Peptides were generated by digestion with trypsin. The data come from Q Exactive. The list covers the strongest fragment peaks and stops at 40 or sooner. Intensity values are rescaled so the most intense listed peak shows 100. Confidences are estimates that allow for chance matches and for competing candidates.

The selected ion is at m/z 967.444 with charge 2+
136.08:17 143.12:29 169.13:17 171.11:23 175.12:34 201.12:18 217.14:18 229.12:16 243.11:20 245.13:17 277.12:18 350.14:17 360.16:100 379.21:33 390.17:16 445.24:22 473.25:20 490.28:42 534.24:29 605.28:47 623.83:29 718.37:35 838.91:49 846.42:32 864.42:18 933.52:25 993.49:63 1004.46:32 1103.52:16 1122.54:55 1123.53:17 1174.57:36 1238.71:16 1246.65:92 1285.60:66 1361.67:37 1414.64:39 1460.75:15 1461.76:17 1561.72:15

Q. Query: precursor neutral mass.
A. 1932.873 Da. Working: subtract the proton mass 1.00728 from the m/z, then multiply by 2.

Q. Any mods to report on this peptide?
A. None.

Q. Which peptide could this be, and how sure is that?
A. AVSDFEYEFQLANMNR
Confidence: 99%
Other contenders: none in contention

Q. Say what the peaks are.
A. immonium Y at 136.08, a2 at 143.12, b2 at 171.11, y1 at 175.12, int(SDF) at 350.14, y4 at 534.24, y5 at 605.28, y6 at 718.37, y7 at 846.42, y8 at 993.49, y9 at 1122.54, y10 at 1285.60, y11 at 1414.64, y12 at 1561.72
Probably co-isolated: LMDIVDPTDKTVDALMR, charge 2, m/z 966.99; its peaks: b2 at 245.13, b3 at 360.16, b4 at 473.25, y4 at 490.28, y8 at 933.52, y11 at 1246.65, y12 at 1361.67, y13 at 1460.75